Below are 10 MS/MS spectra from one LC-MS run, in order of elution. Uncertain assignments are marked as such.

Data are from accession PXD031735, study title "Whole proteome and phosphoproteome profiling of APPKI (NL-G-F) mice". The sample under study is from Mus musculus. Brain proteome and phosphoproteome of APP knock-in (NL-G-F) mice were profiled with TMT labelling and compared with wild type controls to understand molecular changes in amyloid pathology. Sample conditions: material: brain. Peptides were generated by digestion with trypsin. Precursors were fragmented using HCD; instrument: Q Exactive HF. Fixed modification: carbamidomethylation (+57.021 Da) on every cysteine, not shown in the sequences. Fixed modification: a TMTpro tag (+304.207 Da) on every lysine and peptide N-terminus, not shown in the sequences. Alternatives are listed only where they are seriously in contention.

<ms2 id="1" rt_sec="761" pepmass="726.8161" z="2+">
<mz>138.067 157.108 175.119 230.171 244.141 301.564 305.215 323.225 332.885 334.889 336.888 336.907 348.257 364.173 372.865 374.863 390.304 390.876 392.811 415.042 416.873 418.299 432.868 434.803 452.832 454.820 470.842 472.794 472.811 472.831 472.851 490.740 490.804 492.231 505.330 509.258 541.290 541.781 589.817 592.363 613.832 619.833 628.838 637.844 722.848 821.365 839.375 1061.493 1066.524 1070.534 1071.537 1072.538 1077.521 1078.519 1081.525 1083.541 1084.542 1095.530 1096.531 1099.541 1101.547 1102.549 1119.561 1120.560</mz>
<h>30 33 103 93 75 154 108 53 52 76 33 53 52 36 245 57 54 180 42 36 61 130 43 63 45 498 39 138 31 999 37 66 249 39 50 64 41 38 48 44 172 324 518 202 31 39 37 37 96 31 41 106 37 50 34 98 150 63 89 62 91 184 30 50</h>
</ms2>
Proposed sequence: LSSS[Phospho]SQHS[Phospho]R [possible]; else LSSSS[Phospho]QHS[Phospho]R [possible]; else LSS[Phospho]SSQHS[Phospho]R [unlikely]
The fragments leave the site open.
Peak labels (first sequence):
* 175.119 = y1
* 418.299 = b1
* 505.330 = b2
* 592.363 = b3
* 157.108 = y1-18
* 244.141 = y2-98
* 509.258 = y4-98
* 390.304 = a1
* 305.215 = cleaved tag

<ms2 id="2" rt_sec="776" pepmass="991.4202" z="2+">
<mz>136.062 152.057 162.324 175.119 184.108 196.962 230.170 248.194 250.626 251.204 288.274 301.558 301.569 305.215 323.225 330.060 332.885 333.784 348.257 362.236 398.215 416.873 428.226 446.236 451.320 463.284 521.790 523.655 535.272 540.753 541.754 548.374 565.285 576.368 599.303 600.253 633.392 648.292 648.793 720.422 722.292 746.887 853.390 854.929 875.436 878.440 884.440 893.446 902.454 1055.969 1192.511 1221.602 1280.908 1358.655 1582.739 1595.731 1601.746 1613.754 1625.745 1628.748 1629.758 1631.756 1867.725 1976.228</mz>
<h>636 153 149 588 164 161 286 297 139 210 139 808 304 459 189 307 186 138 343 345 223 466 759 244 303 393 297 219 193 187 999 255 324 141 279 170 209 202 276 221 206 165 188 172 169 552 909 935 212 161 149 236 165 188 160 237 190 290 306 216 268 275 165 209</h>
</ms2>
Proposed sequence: GTLGSS[Phospho]GSSGGSHPSS[Phospho]R [unlikely]; else GTLGSSGS[Phospho]SGGSHPSS[Phospho]R [unlikely]; else GTLGSS[Phospho]GSSGGSHPS[Phospho]SR [unlikely]; else GTLGSSGS[Phospho]SGGSHPS[Phospho]SR [unlikely]
The fragments leave the site open.
Peak labels (first sequence):
* 175.119 = y1
* 362.236 = b1
* 463.284 = b2
* 576.368 = b3
* 633.392 = b4
* 720.422 = b5
* 428.226 = y4-98
* 565.285 = y5-98
* 853.390 = y9-98
* 1221.602 = b12-98
* 1358.655 = b13-98
* 548.374 = a3
* 305.215 = cleaved tag

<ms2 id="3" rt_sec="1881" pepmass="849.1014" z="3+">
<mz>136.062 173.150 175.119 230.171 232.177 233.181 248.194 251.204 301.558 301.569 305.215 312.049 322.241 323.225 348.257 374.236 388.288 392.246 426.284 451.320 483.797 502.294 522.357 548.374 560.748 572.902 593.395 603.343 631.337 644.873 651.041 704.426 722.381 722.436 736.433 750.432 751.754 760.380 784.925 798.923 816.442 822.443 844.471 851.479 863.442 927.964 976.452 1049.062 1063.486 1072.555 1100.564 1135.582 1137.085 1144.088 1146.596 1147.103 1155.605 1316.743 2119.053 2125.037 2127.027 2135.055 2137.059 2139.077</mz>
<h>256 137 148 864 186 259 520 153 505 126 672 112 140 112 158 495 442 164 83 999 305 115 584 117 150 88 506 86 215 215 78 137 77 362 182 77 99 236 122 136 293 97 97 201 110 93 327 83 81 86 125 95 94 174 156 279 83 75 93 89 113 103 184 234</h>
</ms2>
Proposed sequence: S[Phospho]QEETDSTKEEAAK [confident]
Peak labels:
* 451.320 = y1
* 522.357 = y2
* 593.395 = y3
* 722.436 = y4
* 851.479 = y5
* 736.433 = y8(2+)
* 844.471 = y10(2+)
* 704.426 = y4-18
* 502.294 = b2-98
* 631.337 = b3-98
* 760.380 = b4-98
* 976.452 = b6-98
* 1063.486 = b7-98
* 798.923 = b9-98(2+)
* 863.442 = b10-98(2+)
* 927.964 = b11-98(2+)
* 816.442 = parent-98(3+)
* 750.432 = int STKE
* 305.215 = cleaved tag

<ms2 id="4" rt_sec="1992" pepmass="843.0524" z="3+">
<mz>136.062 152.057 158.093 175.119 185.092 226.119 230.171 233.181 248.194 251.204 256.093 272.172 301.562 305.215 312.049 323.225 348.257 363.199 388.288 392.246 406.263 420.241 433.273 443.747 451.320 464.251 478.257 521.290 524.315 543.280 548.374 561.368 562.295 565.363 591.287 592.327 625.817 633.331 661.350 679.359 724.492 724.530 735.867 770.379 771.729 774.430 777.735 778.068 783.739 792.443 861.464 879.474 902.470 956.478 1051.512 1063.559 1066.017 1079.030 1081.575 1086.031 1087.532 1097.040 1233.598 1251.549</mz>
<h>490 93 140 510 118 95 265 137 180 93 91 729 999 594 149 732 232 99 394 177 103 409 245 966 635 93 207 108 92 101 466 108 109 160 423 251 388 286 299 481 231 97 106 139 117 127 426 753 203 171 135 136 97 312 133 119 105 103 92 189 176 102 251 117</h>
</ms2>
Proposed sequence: DTASLSTTPS[Phospho]ES[Phospho]PRAQATSR [likely]; else DTASLSTT[Phospho]PSES[Phospho]PRAQATSR [unlikely]; else DTASLST[Phospho]TPSES[Phospho]PRAQATSR [unlikely]
The fragments leave the site open.
Peak labels (first sequence):
* 175.119 = y1
* 363.199 = y3
* 562.295 = y5
* 633.331 = y6
* 443.747 = y8(2+)
* 420.241 = b1
* 521.290 = b2
* 592.327 = b3
* 679.359 = b4
* 792.443 = b5
* 879.474 = b6
* 1081.575 = b8
* 158.093 = y1-17
* 478.257 = y9-98(2+)
* 1251.549 = y11-98
* 661.350 = b4-18
* 774.430 = b5-18
* 861.464 = b6-18
* 1063.559 = b8-18
* 392.246 = a1
* 305.215 = cleaved tag

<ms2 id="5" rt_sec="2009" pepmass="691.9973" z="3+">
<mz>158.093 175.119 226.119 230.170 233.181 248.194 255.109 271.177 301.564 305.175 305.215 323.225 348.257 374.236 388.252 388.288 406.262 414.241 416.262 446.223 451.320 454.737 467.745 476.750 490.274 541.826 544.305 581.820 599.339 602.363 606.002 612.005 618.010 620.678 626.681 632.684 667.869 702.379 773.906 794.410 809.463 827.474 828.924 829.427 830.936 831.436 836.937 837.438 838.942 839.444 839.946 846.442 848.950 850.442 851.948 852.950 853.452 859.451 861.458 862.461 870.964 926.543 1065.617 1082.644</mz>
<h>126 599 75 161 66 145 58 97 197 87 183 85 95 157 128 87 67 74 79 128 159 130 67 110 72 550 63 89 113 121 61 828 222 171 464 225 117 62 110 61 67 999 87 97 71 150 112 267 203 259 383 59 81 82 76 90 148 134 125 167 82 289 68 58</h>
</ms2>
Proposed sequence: S[Phospho]TS[Phospho]HDRVPQSVQIR [likely]; else S[Phospho]T[Phospho]SHDRVPQSVQIR [unlikely]; else ST[Phospho]S[Phospho]HDRVPQSVQIR [unlikely]
The fragments leave the site open.
Peak labels (first sequence):
* 175.119 = y1
* 416.262 = y3
* 602.363 = y5
* 827.474 = y7
* 414.241 = y7(2+)
* 926.543 = y8
* 1082.644 = y9
* 541.826 = y9(2+)
* 599.339 = y10(2+)
* 667.869 = y11(2+)
* 158.093 = y1-17
* 271.177 = y2-17
* 809.463 = y7-18
* 1065.617 = y9-17
* 702.379 = y12-98(2+)
* 305.215 = cleaved tag

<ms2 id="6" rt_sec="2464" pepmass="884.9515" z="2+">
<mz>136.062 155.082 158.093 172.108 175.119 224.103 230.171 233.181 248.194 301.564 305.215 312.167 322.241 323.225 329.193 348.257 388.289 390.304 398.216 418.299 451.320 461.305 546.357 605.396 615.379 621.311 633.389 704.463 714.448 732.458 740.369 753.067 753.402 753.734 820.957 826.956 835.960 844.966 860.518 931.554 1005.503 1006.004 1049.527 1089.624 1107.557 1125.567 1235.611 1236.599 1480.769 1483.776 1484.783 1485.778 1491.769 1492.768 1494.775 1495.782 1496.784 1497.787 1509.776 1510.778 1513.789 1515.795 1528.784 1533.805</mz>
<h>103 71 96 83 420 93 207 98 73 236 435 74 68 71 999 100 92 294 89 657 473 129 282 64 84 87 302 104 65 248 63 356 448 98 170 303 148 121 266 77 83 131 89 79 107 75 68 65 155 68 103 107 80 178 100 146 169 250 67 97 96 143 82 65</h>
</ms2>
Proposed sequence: LQSVQATGPSS[Phospho]PGR [probable]
Peak labels:
* 175.119 = y1
* 329.193 = y3
* 418.299 = b1
* 546.357 = b2
* 633.389 = b3
* 732.458 = b4
* 860.518 = b5
* 931.554 = b6
* 1089.624 = b8
* 158.093 = y1-17
* 312.167 = y3-17
* 398.216 = y4-98
* 740.369 = y8-98
* 1125.567 = y12-98
* 615.379 = b3-18
* 714.448 = b4-18
* 390.304 = a1
* 605.396 = a3
* 704.463 = a4
* 835.960 = parent-98(2+)
* 155.082 = int GP
* 305.215 = cleaved tag

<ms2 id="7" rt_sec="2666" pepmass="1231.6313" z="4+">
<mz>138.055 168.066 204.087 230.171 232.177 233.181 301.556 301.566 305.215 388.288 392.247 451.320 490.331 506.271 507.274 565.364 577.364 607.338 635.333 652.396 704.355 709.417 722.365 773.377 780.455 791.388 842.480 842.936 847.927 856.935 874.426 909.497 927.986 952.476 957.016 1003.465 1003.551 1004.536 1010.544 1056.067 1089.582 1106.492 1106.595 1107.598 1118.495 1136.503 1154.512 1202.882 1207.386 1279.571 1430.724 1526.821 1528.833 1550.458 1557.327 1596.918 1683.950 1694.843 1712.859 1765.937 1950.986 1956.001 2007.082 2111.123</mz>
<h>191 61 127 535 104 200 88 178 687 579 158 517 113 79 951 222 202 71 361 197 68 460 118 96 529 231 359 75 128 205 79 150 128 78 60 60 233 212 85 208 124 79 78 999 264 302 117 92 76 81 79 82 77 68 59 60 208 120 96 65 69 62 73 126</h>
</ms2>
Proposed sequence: SDQSS[Phospho]TEDSGKPTGGNSGKPTGGDSGKPTEAGSNK [possible]; else SDQSST[Phospho]EDSGKPTGGNSGKPTGGDSGKPTEAGSNK [unlikely]; else SDQSSTEDS[Phospho]GKPTGGNSGKPTGGDSGKPTEAGSNK [unlikely]
The fragments leave the site open.
Peak labels (first sequence):
* 451.320 = y1
* 565.364 = y2
* 652.396 = y3
* 709.417 = y4
* 780.455 = y5
* 909.497 = y6
* 1010.544 = y7
* 1107.598 = y8
* 1596.918 = y10
* 1683.950 = y11
* 842.480 = y11(2+)
* 957.016 = y14(2+)
* 2111.123 = y16
* 1056.067 = y16(2+)
* 1557.327 = y24(2+)
* 392.247 = b1
* 507.274 = b2
* 635.333 = b3
* 722.365 = b4
* 1089.582 = y8-18
* 704.355 = b4-18
* 791.388 = b5-98
* 1136.503 = b8-98
* 1712.859 = b11-98
* 856.935 = b11-98(2+)
* 607.338 = a3
* 490.331 = int GK
* 577.364 = int SGK
* 305.215 = cleaved tag

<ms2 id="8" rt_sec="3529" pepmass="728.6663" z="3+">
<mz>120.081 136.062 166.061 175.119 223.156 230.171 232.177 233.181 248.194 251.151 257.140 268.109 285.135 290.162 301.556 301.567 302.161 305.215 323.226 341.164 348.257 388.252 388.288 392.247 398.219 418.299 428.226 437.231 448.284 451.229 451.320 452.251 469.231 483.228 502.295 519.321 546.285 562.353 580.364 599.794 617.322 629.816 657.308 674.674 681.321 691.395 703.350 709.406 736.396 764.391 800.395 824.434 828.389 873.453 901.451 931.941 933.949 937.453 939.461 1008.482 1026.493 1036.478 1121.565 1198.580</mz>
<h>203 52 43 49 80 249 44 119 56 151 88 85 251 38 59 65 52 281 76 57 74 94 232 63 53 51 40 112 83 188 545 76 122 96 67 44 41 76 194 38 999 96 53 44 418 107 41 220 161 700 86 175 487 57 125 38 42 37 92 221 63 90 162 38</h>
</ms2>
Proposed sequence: M[Oxidation]NDFHIS[Phospho]DDEEK [confident]
Peak labels:
* 451.320 = y1
* 580.364 = y2
* 709.406 = y3
* 824.434 = y4
* 939.461 = y5
* 452.251 = b1
* 681.321 = b3
* 828.389 = b4
* 483.228 = b5(2+)
* 562.353 = y2-18
* 691.395 = y3-18
* 1008.482 = y6-98
* 1121.565 = y7-98
* 629.816 = y8-98(2+)
* 703.350 = y9-98(2+)
* 502.295 = b2-64
* 617.322 = b3-64
* 764.391 = b4-64
* 901.451 = b5-64
* 800.395 = a4
* 398.219 = int FHI
* 120.081 = immonium F
* 305.215 = cleaved tag

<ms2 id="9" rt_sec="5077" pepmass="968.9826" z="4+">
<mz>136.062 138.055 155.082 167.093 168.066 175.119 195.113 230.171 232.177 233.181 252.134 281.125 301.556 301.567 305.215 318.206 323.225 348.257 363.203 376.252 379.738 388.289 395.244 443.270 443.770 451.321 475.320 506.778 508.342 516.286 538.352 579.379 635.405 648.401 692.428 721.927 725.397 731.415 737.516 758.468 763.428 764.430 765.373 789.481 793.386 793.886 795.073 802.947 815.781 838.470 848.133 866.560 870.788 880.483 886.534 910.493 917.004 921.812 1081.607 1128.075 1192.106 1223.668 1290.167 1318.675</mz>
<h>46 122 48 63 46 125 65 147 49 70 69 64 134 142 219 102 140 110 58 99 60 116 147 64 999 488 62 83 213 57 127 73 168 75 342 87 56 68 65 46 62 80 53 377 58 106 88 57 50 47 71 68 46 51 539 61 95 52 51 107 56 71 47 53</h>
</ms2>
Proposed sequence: KES[Phospho]LSES[Phospho]RDLDGSYDQLTGHPPGPSK [unlikely]; else KES[Phospho]LS[Phospho]ESRDLDGSYDQLTGHPPGPSK [unlikely]; else KESLS[Phospho]ES[Phospho]RDLDGSYDQLTGHPPGPSK [unlikely]; else KES[Phospho]LSESRDLDGS[Phospho]YDQLTGHPPGPSK [unlikely]
The fragments leave the site open.
Peak labels (first sequence):
* 451.321 = y1
* 538.352 = y2
* 635.405 = y3
* 318.206 = y3(2+)
* 692.428 = y4
* 789.481 = y5
* 395.244 = y5(2+)
* 886.534 = y6
* 443.770 = y6(2+)
* 737.516 = b1
* 866.560 = b2
* 155.082 = int PG
* 195.113 = int PP
* 252.134 = int PPG
* 305.215 = cleaved tag

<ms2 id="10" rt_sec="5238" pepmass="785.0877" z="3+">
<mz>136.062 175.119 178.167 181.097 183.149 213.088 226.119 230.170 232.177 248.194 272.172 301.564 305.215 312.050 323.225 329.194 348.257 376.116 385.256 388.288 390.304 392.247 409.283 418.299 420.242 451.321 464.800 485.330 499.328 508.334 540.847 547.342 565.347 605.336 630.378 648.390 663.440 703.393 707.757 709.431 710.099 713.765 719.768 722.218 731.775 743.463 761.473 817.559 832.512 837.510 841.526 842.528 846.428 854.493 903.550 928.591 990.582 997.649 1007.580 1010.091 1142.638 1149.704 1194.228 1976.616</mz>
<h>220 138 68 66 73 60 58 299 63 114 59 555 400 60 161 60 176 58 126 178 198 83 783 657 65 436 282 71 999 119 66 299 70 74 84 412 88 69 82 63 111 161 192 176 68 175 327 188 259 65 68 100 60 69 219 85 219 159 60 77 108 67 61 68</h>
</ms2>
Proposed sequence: IETIAASST[Phospho]PT[Phospho]PIRK [probable]; else IETIAASS[Phospho]TPT[Phospho]PIRK [unlikely]
The fragments leave the site open.
Peak labels (first sequence):
* 451.321 = y1
* 817.559 = y4
* 409.283 = y4(2+)
* 418.299 = b1
* 547.342 = b2
* 648.390 = b3
* 761.473 = b4
* 832.512 = b5
* 903.550 = b6
* 990.582 = b7
* 997.649 = y6-98
* 499.328 = y6-98(2+)
* 630.378 = b3-18
* 743.463 = b4-18
* 390.304 = a1
* 305.215 = cleaved tag